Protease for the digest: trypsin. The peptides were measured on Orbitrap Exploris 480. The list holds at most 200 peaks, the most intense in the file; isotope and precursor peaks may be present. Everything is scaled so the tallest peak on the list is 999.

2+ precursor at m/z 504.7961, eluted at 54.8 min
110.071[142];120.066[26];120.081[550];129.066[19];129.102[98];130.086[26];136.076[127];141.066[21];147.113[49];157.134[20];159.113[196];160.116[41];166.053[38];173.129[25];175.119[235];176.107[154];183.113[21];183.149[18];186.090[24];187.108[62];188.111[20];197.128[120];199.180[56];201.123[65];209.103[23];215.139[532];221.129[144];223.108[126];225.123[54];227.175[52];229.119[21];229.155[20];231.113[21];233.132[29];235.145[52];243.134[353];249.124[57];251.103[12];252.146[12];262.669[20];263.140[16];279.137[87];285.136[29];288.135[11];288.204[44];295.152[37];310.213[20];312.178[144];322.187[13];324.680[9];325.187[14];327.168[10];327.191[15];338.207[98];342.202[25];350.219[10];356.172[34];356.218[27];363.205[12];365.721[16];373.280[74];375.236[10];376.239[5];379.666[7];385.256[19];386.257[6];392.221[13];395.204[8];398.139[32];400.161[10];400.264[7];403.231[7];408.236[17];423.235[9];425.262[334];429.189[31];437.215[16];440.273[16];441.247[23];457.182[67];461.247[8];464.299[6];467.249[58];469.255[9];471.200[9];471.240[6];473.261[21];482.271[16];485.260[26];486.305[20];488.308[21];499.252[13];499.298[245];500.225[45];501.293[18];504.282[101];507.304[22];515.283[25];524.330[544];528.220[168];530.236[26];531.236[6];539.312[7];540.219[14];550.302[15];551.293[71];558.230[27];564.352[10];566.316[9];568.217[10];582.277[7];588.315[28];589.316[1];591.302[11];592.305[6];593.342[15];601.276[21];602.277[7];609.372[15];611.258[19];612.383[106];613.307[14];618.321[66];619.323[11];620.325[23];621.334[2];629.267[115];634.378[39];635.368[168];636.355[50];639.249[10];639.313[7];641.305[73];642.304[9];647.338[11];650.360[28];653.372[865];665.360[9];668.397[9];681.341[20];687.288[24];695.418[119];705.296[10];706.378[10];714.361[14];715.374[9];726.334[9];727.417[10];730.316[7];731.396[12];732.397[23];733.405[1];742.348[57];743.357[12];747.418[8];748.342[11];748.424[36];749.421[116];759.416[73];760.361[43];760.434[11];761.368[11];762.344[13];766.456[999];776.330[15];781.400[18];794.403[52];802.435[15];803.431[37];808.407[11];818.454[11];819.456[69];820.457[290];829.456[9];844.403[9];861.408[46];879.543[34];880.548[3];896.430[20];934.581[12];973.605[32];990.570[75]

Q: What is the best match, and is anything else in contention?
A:
- ELLEVLHR (0.99)

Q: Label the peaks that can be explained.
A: 175.119 y1, 312.178 y2, 425.262 y3, 524.330 y4, 262.669 y4++, 653.372 y5, 327.191 y5++, 766.456 y6, 879.543 y7, 440.273 y7++, 243.134 b2, 356.218 b3, 485.260 b4, 295.152 y2-NH3, 408.236 y3-NH3, 507.304 y4-NH3, 635.368 y5-H2O, 225.123 b2-H2O, 338.207 b3-H2O, 467.249 b4-H2O, 566.316 b5-H2O, 215.139 a2, 199.180 LL-CO internal, 201.123 EV-CO internal, 227.175 LL internal, 229.119 EV internal, 342.202 LEV internal, 350.219 VLH internal, 110.071 imm(H), 880.548 y7 isotope

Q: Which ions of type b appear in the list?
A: b2, b3 and b4.

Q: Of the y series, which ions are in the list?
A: y1, y2, y3, y4, y5, y6 and y7.

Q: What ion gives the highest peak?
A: The signal at m/z 766.456 is annotated y6: the last 6 residues (LEVLHR), charge 1+.

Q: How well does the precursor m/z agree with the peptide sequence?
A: The error is +1.3 ppm, given a calculated m/z of 504.7955.